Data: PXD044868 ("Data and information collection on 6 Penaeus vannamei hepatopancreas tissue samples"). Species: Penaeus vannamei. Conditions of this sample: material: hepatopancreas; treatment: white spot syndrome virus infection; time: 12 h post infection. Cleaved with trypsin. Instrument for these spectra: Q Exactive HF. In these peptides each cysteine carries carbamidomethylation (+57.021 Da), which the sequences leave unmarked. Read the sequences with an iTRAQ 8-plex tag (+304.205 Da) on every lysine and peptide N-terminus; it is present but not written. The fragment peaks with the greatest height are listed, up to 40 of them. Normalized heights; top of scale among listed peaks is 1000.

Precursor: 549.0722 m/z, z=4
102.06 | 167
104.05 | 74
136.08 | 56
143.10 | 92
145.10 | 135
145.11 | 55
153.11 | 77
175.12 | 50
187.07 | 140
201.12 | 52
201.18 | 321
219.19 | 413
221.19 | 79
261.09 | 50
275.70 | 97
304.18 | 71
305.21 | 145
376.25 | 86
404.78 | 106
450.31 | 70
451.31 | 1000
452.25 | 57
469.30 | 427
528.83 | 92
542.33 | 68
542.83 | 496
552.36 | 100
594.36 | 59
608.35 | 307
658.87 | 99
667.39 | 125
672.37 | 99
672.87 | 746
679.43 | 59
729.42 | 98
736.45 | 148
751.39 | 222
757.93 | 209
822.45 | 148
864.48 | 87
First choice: AKEFMELGEVK (0.99)
PTMs: only the fixed ones
Chemical formula: C78[13C]21H165N22[15N]3O27S
Theoretical neutral mass: 2192.2643 Da
Error: -2.1 ppm
Share of listed intensity explained: 65%
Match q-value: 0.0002
Protein: Putative la protein-like (C7M84_008248, A0A3R7R0A4)
Residues: 179-189
Fragment assignments: y1 451.31; y2^2 275.70; y3 679.43; y4 736.45; b1 376.25; b2^2 404.78; b3^2 469.30; b4^2 542.83; b5^2 608.35; b6^2 672.87; b7^2 729.42; b8^2 757.93; b9^2 822.45; int. GE 187.07; int. ME 261.09; imm E 102.06; imm M 104.05; tag ion 305.21